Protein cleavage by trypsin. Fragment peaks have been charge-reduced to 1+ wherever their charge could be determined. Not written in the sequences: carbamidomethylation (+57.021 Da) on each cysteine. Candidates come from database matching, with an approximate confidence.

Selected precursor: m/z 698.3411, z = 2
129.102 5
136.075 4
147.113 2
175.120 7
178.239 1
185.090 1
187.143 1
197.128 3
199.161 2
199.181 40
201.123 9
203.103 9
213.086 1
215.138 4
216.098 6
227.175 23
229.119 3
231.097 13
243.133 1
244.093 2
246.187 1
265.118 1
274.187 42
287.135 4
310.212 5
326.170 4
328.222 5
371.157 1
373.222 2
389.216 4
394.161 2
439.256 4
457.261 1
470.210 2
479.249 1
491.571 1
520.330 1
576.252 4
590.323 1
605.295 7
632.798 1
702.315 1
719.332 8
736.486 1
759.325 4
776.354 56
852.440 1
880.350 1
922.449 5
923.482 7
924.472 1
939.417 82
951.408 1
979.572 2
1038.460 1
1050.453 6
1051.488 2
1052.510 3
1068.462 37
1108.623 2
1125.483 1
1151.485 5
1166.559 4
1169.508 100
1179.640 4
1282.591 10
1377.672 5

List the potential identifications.
ILTEYGNSEDVR
Confidence in the match: 0.99
Alternative assignments: nothing close

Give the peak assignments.
immonium Y (136.08) | y1 (175.12) | int. LT-CO (187.14) | int. LT-H2O (197.13) | a2 (199.18) | int. TE-CO (203.10) | int. TE-H2O (213.09) | int. LT (215.14) | b2 (227.18) | int. TE (231.10) | y2 (274.19) | b3-H2O (310.21) | b3 (328.22) | y3 (389.22) | int. TEY (394.16) | b4-H2O (439.26) | b4 (457.26) | y8++ (470.21) | y10-H2O++ (576.25) | y5 (605.30) | y11-H2O++ (632.80) | y6 (719.33) | y7-NH3 (759.33) | y7 (776.35) | y8 (939.42) | y9-H2O (1050.45) | y9 (1068.46) | y10 (1169.51) | y11 (1282.59)

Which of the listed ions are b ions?
b2, b3 and b4.